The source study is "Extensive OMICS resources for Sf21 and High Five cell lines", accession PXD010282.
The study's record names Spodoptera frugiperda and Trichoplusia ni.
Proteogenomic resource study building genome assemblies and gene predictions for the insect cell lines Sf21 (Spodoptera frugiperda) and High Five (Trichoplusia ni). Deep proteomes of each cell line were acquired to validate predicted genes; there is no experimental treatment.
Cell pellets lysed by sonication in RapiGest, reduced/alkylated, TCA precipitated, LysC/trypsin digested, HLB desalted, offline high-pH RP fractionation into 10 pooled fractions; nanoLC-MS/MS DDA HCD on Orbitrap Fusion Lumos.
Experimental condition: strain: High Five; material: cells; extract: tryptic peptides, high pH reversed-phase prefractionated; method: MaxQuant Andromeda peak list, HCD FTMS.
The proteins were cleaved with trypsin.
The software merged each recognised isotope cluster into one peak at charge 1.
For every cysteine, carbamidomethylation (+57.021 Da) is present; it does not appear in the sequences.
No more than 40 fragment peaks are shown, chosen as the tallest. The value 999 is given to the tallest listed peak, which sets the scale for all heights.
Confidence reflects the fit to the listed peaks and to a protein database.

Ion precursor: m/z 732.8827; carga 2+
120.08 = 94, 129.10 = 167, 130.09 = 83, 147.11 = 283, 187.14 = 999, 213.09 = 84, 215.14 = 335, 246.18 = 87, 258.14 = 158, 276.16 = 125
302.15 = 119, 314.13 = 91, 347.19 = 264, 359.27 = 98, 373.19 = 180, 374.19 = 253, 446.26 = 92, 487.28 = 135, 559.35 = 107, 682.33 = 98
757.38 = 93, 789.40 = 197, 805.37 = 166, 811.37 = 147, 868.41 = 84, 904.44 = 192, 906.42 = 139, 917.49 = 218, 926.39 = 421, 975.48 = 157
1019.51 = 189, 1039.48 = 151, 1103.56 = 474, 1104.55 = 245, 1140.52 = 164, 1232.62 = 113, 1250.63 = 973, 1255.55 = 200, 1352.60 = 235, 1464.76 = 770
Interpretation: TIFGEKDDLVAEK (confident)
Molecular formula: C65H105N15O23 | Theoretical neutral mass: 1463.7508 Da | Mass error: +0.0 ppm | Intensity explained: 63% | Bond coverage: 9 of 12 | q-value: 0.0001
Identified fragments: y1 at 147.11; y2 at 276.16; y3 at 347.19; y4 at 446.26; y5 at 559.35; y7 at 789.40; y8 at 917.49; y10 at 1103.56; y11 at 1250.63; b2 at 215.14; b8 at 906.42; b9 at 1019.51; y1-H2O at 129.10; y1-NH3 at 130.09; y2-H2O at 258.14; y11-H2O at 1232.62; a2 at 187.14; p at 1464.76; imm(F) at 120.08